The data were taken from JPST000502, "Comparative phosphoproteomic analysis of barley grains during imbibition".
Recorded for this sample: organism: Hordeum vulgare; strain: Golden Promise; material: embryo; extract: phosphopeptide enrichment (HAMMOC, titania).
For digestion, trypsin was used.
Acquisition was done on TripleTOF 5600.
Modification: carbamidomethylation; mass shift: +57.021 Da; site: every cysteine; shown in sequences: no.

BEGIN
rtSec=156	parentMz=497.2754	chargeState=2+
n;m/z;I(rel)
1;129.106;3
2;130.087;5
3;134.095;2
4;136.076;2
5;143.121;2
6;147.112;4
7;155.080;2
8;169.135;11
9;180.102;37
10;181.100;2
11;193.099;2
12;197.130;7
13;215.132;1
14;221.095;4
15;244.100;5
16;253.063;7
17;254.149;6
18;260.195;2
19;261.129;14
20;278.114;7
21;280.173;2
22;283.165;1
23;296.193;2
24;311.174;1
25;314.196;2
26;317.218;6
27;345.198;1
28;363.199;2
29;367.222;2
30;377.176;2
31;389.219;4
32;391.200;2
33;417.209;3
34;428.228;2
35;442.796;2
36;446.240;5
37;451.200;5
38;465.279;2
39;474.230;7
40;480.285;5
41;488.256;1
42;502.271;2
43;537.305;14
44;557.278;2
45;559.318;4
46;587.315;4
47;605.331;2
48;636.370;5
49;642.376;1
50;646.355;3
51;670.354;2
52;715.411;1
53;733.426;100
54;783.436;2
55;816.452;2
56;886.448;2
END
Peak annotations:
130.087: y1-NH3
136.076: Imm-Y
147.112: y1
197.130: b2-CH4SO
254.149: int. PVG
260.195: y2
261.129: b2
278.114: int. GYG
317.218: y3
367.222: y7^2+
391.200: int. GYGI
465.279: p-CH4SO^2+
480.285: y4
537.305: y5
636.370: y6
670.354: b7-CH4SO
733.426: y7
783.436: b8-CH4SO
Best candidate: LM(ox)PVGYGIK
Confidence in the match: secure
Molecular formula: C46H76N10O12S
Share of listed intensity explained: 57%
Neutral mass: 992.536 Da
Order not fixed by the main ion series: L1-M2